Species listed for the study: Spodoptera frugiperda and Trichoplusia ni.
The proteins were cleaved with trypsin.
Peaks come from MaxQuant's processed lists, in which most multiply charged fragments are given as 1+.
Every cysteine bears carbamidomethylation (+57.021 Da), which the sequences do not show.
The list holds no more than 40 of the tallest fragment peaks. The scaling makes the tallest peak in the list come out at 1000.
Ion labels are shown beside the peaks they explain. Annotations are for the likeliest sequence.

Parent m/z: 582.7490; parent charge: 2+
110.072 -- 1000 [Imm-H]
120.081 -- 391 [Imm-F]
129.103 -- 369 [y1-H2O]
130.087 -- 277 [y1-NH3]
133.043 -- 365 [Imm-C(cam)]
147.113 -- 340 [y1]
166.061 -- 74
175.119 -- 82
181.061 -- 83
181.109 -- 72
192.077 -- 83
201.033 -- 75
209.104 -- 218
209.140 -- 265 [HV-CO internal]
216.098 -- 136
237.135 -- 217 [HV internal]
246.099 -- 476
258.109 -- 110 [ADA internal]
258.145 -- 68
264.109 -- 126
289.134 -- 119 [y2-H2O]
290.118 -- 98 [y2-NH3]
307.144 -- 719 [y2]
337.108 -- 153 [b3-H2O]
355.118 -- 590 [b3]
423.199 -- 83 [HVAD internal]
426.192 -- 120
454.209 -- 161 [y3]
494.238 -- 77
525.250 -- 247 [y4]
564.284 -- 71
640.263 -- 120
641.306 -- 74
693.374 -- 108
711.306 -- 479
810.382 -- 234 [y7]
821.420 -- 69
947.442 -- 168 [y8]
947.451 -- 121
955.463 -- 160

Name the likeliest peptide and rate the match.
GCHVADAFCK, 0.99